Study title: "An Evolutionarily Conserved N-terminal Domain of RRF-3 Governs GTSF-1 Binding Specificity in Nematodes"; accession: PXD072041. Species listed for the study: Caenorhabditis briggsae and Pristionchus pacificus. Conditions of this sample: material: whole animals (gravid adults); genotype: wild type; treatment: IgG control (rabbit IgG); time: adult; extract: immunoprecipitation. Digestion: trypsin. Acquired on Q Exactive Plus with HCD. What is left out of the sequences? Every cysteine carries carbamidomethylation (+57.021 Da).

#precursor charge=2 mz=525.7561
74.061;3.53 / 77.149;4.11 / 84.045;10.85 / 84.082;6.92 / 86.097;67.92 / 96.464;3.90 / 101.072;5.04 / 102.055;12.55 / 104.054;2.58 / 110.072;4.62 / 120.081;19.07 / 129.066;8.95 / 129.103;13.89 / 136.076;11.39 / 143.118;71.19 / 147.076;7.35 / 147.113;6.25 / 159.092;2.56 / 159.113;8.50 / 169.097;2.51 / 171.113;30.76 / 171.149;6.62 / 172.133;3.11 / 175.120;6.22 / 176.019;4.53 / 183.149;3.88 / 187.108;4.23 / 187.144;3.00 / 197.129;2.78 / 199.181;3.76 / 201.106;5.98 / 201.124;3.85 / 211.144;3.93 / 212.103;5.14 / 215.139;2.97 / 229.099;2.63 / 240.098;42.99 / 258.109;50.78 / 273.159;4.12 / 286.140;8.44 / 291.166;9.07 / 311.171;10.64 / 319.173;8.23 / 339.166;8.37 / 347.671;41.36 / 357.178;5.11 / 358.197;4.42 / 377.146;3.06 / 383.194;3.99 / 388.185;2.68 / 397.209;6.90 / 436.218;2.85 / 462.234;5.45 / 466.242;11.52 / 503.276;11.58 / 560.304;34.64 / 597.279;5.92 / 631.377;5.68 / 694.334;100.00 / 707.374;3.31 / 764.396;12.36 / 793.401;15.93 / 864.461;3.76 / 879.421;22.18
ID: EQVPMFGSR
Confidence in the match: 0.99
Chemical formula: C45H71N13O14S
Error: +1.2 ppm
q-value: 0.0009
Protein: 2-hydroxyacyl-CoA lyase 2 (WBGene00100945, A0A2A6C450)
Taxon: Pristionchus pacificus
Observed mass: 1049.498 Da
Annotated peaks: [(694.334, "y6"), (258.109, "b2"), (240.098, "b2-H2O"), (347.671, "y6(2+)"), (120.081, "F immonium"), (793.401, "y7"), (102.055, "a1"), (466.242, "y4"), (84.045, "E-H2O immonium"), (339.166, "b3-H2O"), (319.173, "y3"), (397.209, "y7(2+)"), (175.120, "y1"), (201.106, "int PM-CO"), (597.279, "y5"), (357.178, "b3"), (101.072, "Q immonium"), (436.218, "b4-H2O"), (197.129, "int VP"), (229.099, "int PM"), (104.054, "M immonium")]